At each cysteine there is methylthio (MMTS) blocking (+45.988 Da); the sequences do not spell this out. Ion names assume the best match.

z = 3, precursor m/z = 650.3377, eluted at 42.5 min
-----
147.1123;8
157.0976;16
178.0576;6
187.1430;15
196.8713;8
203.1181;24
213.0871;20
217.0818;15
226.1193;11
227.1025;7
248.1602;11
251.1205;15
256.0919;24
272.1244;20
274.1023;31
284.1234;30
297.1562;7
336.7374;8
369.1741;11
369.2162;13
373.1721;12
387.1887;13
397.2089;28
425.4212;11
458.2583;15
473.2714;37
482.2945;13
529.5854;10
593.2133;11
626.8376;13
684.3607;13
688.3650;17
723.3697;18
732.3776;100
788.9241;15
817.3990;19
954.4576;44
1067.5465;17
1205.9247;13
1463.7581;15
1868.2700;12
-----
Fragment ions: 147.1123 is y1+, 248.1602 is y2+, 473.2714 is y4+, 688.3650 is y6+, 817.3990 is y7+, 954.4576 is y8+, 1067.5465 is y9+, 1463.7581 is y13+, 732.3776 is y13++, 788.9241 is y14++, 157.0976 is b2+, 272.1244 is b3+, 373.1721 is b4+, 723.3697 is y13-H2O++, 213.0871 is int. PD, 217.0818 is int. DT, 226.1193 is int. PQ, 256.0919 is int. GDT-H2O, 274.1023 is int. GDT, 284.1234 is int. PDA, 387.1887 is int. GDTL, 397.2089 is int. LPDA
Assignment: VGDTLPDALLHENTPQTK (confident)
Molecular formula: C84H137N23O30
Matched intensity: 70%
Backbone bonds with an ion: 11 of 17
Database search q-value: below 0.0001
Organism: Diaphorina citri
Observed mass: 1947.991 Da

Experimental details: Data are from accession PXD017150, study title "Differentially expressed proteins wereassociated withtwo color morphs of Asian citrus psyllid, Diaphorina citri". Source organism: Diaphorina citri. Proteolysis: trypsin. What were the spectra measured on? Q Exactive.